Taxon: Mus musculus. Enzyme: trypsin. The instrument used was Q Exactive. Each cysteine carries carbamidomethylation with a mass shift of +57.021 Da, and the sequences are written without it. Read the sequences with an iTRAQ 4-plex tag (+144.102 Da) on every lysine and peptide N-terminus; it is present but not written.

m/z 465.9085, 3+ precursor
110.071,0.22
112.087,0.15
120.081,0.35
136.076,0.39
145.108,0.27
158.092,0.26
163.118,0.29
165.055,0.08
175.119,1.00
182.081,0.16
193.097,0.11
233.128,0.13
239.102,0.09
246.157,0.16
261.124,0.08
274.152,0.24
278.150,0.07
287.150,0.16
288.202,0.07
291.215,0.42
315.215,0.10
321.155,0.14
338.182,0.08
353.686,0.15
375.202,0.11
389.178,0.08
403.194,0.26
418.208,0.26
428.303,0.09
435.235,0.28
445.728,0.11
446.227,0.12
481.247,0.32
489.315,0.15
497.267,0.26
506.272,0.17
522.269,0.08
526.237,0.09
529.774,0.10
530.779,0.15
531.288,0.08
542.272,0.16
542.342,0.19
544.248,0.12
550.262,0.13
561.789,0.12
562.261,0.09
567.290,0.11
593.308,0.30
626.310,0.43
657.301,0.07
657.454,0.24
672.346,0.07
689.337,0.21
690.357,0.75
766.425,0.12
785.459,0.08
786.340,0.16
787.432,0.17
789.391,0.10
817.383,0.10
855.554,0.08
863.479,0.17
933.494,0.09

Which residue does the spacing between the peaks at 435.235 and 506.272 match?
The two peaks differ by 71.037; this matches alanine (A), residue mass 71.037.

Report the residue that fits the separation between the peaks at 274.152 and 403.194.
Here the gap is 129.042, a match for glutamate (E) with its residue mass of 129.043.

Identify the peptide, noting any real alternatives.
* EEFRPSAPYR (prob. 99%)

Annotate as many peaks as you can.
[(112.087, "imm R-NH3"), (120.081, "imm F"), (136.076, "imm Y"), (145.108, "cleaved tag"), (158.092, "y1-NH3"), (175.119, "y1"), (233.128, "int PY-CO"), (246.157, "a1"), (261.124, "int PY"), (274.152, "b1"), (321.155, "y2-NH3"), (338.182, "y2"), (353.686, "b4++"), (375.202, "a2"), (403.194, "b2"), (418.208, "y3-NH3"), (435.235, "y3"), (445.728, "b6++"), (446.227, "b6++ isotope"), (481.247, "b7++"), (497.267, "y8++"), (506.272, "y4"), (522.269, "a3"), (529.774, "b8++"), (550.262, "b3"), (561.789, "y9++"), (593.308, "y5"), (672.346, "y6-H2O"), (689.337, "b4-NH3"), (690.357, "y6")]